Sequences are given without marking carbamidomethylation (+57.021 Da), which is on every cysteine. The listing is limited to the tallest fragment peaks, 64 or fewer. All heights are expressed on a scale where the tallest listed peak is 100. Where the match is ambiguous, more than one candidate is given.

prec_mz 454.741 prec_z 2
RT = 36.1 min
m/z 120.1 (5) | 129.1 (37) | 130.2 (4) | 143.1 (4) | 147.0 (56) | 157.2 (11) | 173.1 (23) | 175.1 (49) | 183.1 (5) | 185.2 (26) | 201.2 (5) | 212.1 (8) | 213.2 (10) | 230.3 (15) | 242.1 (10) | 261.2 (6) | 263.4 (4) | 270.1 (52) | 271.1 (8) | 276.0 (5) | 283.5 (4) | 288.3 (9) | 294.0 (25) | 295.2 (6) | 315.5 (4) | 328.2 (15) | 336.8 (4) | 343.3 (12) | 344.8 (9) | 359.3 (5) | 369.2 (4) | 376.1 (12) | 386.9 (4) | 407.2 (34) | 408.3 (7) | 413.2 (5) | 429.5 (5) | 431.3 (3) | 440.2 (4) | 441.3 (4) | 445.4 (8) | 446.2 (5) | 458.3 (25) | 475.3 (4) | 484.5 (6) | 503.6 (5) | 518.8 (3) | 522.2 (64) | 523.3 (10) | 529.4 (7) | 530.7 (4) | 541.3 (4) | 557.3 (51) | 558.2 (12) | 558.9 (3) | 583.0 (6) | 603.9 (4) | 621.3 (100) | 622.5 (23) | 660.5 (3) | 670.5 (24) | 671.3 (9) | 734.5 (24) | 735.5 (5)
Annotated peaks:
y2+: 294.0
y3+: 407.2
y4+: 522.2
y5+: 621.3
y6+: 734.5
b2+: 175.1
y1-H2O+: 129.1
b2-H2O+: 157.2
b3-H2O+: 270.1
b4-H2O+: 369.2
a2+ or y1+: 147.0
y3+ isotope: 408.3
y4+ isotope: 523.3
y5+ isotope: 622.5
y6+ isotope: 735.5
Best hit: SSIVDLM(ox)K [near certain, 99%]
PTMs: oxidation on M7
Elemental formula: C38H69N9O14S
Monoisotopic mass: 907.4685 Da
Observed mass: 907.467 Da
Order taken from the database: M7-K8

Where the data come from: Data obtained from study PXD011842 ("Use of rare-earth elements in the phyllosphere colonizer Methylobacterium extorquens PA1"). Derived from Methylorubrum extorquens PA1. Sample conditions: strain: PA1; material: bacterial cells; setting: in planta (Arabidopsis thaliana phyllosphere). The proteins underwent trypsin digestion. The peptide ions were fragmented by HCD; the mass spectrometer was Orbitrap Fusion. MS2 resolution: low (0.5 m/z tolerance).